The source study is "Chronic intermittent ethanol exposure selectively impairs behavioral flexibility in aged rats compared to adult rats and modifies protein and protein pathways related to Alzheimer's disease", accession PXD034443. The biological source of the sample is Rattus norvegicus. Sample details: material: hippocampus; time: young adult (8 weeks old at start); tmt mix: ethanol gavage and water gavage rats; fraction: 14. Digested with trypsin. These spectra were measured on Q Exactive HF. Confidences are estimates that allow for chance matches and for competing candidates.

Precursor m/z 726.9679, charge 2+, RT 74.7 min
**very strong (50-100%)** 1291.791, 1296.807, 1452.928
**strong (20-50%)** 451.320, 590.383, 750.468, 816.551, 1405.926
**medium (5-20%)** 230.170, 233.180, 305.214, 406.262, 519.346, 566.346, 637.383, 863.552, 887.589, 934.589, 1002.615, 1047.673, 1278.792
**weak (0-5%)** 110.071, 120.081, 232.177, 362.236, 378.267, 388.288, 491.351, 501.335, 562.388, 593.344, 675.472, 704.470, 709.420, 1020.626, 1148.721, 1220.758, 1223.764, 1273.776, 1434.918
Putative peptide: (tmtpro)-TLAILADK(tmtpro) 99%
Modified residues: a TMTpro tag on the N-terminus and a TMTpro tag on K8
Formula: C54[13C]14H119N11[15N]4O18
Mass error: +0.3 ppm
Matched intensity: 61%
Bond coverage: 7 of 7
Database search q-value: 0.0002
Protein: Inositol polyphosphate-4-phosphatase type I A (Inpp4a, Q62784)
Neutral mass: 1451.921 Da
Stretches of unproven order: none
Matched peaks: y1 at 451.32, y2 at 566.35, y3 at 637.38, y4 at 750.47, y5 at 863.55, y6 at 934.59, y7 at 1047.67, b1 at 406.26, b2 at 519.35, b3 at 590.38, b5 at 816.55, b6 at 887.59, b7 at 1002.62, b2-H2O at 501.34, a1 at 378.27, a2 at 491.35, a3 at 562.39, p at 1452.93, whole tag at 305.21